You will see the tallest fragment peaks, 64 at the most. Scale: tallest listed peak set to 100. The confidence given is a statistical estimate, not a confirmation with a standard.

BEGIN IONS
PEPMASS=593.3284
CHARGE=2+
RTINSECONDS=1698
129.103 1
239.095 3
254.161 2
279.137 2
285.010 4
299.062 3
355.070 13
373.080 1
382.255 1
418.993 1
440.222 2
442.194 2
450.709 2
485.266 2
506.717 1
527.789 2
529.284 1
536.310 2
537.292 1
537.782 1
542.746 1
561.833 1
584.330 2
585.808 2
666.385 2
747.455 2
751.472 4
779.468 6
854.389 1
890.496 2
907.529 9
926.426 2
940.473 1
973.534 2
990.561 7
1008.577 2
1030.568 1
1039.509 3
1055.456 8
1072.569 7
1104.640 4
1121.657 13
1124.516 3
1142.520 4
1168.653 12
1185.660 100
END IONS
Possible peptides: {"RPKHFLQM(+15.99)L": "90%"}
Precursor mass error: -5.6 ppm; Backbone bonds with an ion: 6 of 8; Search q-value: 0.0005; Source protein: NACHT, LRR and PYD domains-containing protein 7 (NLRP7, Q8WX94); Protein positions: 815-823; Neutral mass: 1184.642 Da; Order not fixed by the main ion series: R1-P2, H4-F5
Ions assigned: 254.161 is b2, 279.137 is y2, 382.255 is b3, 527.789 is b8++, 584.330 is p-H2O++, 666.385 is b5, 751.472 is a6, 779.468 is b6, 890.496 is b7-NH3, 907.529 is b7, 990.561 is b8-CH4SO, 1185.660 is p

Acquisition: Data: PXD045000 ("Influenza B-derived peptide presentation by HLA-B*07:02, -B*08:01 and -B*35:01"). The specimen is from Homo sapiens. Conditions of this sample: strain: C1R.B*07:02; material: B-lymphoblastoid cells; genotype: transfected with HLA-B*07:02; treatment: uninfected; extract: HLA class I peptides immunopurified with W6/32 antibody; fraction: pool 5. The peptides were analyzed without enzymatic digestion. Tandem mass spectra were obtained on Q Exactive.